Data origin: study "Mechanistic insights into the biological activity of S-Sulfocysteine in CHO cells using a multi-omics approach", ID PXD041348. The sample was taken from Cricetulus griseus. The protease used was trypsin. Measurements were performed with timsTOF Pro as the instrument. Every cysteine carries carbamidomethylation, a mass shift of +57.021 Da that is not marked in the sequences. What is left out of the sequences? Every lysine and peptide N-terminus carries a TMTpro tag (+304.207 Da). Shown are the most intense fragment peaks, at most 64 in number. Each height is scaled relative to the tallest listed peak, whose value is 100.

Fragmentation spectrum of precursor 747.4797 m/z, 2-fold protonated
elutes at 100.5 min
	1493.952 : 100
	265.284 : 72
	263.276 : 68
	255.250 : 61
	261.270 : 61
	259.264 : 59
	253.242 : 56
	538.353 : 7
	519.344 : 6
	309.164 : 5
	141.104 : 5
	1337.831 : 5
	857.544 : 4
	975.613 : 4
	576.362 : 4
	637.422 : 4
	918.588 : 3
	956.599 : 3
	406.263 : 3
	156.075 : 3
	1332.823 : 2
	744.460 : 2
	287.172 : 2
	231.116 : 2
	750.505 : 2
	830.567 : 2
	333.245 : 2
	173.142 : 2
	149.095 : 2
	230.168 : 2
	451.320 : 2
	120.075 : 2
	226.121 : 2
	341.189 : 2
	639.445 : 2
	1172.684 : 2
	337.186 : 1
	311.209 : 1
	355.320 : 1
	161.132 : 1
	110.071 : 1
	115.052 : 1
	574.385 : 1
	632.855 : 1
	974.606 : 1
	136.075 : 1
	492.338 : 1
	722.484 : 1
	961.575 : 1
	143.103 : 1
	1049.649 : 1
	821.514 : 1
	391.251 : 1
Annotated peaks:
451.320 y1+ +K
538.353 y2+ +S
637.422 y3+ +V
750.505 y4+ +L
918.588 y6+ +PA
975.613 y7+ +G
406.263 b1+ +T
519.344 b2+ +I
576.362 b3+ +G
744.460 b5+ +PA
857.544 b6+ +L
956.599 b7+ +V
1493.952 prec+
Proposed peptides:
1. TIGPALVSK (prob. 0.90)
Calculated monoisotopic mass: 1492.9474 Da
Matched intensity: 25%
Measured neutral mass: 1492.945 Da